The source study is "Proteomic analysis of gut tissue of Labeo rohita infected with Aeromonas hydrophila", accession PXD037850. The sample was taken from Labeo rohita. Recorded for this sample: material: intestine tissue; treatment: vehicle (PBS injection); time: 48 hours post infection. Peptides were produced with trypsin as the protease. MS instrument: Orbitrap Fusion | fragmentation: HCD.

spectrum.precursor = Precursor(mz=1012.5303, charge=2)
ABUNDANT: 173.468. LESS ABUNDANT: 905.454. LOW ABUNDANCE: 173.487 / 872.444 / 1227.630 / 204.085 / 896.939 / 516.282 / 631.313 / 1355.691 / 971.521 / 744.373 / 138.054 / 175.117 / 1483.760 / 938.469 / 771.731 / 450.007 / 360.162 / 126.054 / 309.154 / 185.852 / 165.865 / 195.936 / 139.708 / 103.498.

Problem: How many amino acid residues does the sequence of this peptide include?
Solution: Number of residues: 18.

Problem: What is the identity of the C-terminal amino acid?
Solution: Arginine, written R.

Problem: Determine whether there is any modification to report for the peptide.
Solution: No, nothing to report.

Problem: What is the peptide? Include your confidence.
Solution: ITPTQQQQQVQLDAQAAR - 99%

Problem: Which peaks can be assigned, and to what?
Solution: y1 (175.12), y5 (516.28), y6 (631.31), y8 (872.44), y9 (971.52), y11 (1227.63), y12 (1355.69), y13 (1483.76), y16++ (905.45), y16-NH3++ (896.94)

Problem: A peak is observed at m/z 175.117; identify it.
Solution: For m/z 175.117, the assignment is y1: the last residue (R), charge 1+.

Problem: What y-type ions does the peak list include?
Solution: y1, y5, y6, y8, y9, y11, y12, y13 and y16.

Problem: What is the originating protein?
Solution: TOLLIP (H4Q32_000892, A0A649ZV34), residues 24 to 41; number of other genes with the same peptide: 1.